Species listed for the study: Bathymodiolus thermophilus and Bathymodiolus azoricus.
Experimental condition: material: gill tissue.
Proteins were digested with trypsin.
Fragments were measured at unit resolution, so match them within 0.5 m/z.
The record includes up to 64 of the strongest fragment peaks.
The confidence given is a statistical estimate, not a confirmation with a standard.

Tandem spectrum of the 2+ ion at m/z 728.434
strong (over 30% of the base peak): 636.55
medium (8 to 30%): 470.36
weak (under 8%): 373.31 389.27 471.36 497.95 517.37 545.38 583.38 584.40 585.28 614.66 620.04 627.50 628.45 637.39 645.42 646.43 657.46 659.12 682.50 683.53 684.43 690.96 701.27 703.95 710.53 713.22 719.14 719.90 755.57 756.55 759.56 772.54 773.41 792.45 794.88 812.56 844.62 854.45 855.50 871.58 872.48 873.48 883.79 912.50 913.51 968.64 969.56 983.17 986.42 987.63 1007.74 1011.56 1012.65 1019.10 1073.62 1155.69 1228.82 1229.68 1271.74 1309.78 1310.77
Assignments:
* 470.36 = y4
* 471.36 = y4 13C
* 583.38 = y5
* 627.50 = y11-H2O++
* 636.55 = y11++
* 701.27 = b6
* 772.54 = b7
* 873.48 = b8
* 968.64 = b9-H2O
* 986.42 = b9
* 1011.56 = y9
* 1012.65 = y9 13C
Candidates:
1) ALPYQQATLPLLK: almost certain, 99%
Modified residues: none | Elemental formula: C69H114N16O18 | Intensity explained: 59% | Bonds covered: 6 of 12 | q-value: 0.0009 | Measured neutral mass: 1454.853 Da